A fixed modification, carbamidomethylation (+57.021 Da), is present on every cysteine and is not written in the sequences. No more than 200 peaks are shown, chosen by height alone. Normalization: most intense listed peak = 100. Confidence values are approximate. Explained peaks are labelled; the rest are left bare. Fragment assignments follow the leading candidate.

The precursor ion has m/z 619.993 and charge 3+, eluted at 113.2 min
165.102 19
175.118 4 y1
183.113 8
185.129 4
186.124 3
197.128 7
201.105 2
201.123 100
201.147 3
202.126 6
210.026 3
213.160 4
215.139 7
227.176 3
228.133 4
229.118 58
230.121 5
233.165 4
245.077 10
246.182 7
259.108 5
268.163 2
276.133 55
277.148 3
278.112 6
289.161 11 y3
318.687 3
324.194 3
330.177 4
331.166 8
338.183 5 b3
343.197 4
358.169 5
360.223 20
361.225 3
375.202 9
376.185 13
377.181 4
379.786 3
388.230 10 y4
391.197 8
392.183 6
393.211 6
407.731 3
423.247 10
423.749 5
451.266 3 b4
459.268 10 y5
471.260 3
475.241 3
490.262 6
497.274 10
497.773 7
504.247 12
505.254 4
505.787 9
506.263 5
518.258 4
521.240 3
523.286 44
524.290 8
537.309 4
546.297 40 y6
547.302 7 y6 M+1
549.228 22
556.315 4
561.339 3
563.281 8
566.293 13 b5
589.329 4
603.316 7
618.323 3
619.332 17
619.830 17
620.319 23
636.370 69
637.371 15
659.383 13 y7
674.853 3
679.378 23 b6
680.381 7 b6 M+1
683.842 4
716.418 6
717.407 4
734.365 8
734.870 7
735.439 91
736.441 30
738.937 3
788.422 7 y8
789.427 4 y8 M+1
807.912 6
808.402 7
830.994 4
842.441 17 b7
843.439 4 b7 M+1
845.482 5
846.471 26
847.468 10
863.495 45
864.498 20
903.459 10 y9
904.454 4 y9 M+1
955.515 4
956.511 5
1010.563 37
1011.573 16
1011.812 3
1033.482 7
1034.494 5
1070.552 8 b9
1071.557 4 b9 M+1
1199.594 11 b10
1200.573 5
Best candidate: SHLIDIYLDELSAVGGR (confidence 0.98)
Modifications: none
Elemental formula: C82H132N22O27
Share of listed intensity explained: 16%
Residues the ladder does not order: S1-L3
Likely interfering peptide: DLFQVIYNVK/2 at m/z 619.84, with b2 229.118, y2 246.182, y3 360.223, b3 376.185, b4 504.247, y4 523.286, b5 603.316, y5 636.370, y6 735.439, y7 863.495, y8 1010.563

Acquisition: The sample was taken from Cricetulus griseus. Experimental condition: strain: CHO-K1 (monoclonal antibody producing); material: cells; medium: SFM-II; treatment: 37 °C (no shift). Cleaved with trypsin. Acquired on Orbitrap Eclipse with HCD.